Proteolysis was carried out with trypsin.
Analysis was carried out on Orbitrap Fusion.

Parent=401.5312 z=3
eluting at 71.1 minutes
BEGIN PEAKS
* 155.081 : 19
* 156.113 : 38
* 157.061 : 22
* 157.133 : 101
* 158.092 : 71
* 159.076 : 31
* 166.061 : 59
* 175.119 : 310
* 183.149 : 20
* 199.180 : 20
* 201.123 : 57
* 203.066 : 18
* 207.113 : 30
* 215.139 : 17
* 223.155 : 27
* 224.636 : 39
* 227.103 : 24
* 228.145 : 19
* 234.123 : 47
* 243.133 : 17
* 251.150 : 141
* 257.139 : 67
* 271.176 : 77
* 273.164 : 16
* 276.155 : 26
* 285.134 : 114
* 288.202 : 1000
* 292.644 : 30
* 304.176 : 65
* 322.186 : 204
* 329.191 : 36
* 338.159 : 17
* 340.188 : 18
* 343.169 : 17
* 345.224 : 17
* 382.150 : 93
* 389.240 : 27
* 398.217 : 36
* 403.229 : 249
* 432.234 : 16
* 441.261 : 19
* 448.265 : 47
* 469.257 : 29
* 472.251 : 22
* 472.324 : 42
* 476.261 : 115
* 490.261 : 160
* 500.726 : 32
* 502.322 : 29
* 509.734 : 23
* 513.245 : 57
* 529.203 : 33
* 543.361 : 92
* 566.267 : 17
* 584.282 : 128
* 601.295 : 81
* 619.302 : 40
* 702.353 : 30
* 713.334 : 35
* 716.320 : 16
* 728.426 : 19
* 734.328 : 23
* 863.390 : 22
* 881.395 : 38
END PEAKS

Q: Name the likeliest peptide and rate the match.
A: AIHFDESDLR
Assignment confidence: high

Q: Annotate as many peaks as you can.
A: [(157.13, "a2"), (158.09, "y1-17"), (175.12, "y1"), (203.07, "internal SD"), (223.16, "internal IH-28"), (251.15, "internal IH"), (257.14, "internal HF-28"), (271.18, "y2-17"), (285.13, "internal HF"), (288.20, "y2"), (292.64, "b5^2"), (304.18, "b3-18"), (322.19, "b3"), (398.22, "internal IHF"), (403.23, "y3"), (441.26, "a4"), (469.26, "b4"), (472.25, "y4-18"), (490.26, "y4"), (500.73, "y8-18^2"), (509.73, "y8^2"), (513.25, "internal IHFD"), (529.20, "internal HFDE"), (566.27, "y9^2"), (584.28, "b5"), (601.30, "y5-18"), (619.30, "y5"), (713.33, "b6"), (716.32, "y6-18"), (734.33, "y6"), (863.39, "y7-18"), (881.40, "y7")]

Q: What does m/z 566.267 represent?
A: m/z: 566.267 | Ion: y9^2 | Description: the last 9 residues (IHFDESDLR), charge 2+

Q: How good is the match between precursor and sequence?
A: We calculate m/z 401.5315, so the error is -0.8 ppm.